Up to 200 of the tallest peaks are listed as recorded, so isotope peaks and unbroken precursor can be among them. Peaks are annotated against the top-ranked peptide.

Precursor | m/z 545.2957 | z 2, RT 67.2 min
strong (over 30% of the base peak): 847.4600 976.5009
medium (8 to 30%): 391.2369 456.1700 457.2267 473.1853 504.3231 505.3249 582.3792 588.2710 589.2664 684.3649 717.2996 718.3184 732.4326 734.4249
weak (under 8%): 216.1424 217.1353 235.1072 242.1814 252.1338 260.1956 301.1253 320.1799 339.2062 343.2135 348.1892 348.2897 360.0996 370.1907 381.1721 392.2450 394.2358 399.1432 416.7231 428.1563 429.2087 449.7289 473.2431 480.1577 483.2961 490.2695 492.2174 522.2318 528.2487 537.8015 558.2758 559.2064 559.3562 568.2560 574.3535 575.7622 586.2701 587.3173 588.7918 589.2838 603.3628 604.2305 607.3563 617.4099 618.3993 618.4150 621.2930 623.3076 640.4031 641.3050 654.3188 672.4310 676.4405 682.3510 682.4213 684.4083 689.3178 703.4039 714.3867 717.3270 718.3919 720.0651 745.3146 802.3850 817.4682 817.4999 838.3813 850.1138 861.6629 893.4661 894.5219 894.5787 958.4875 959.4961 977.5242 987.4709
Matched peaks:
y2 +LK	260.1956
y3 +M	391.2369
y4 +L	504.3231
y5 +I	617.4099
y6 +D	732.4326
y7 +D	847.4600
y8 +E	976.5009
b4	473.1853
b5 +I	586.2701
y8-H2O	958.4875
b5-H2O	568.2560
a5	558.2758
int DDIL	457.2267
int DILM	473.2431
y4 iso1	505.3249
y5 iso1	618.4150
Putative peptide: IEDDILMLK (confident)
Chemical formula: C48H84N10O16S; Calculated monoisotopic mass: 1088.5787 Da; Error: -1.7 ppm; Cleavages seen: 7 of 8; Organism: Flavobacterium johnsoniae; Residues the ladder does not order: L8-K9

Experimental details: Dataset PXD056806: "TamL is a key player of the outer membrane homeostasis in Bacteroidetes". The sample material stems from Flavobacterium johnsoniae. Sample conditions: medium: CYE medium. The digest was prepared with trypsin. Acquisition was done on timsTOF Pro.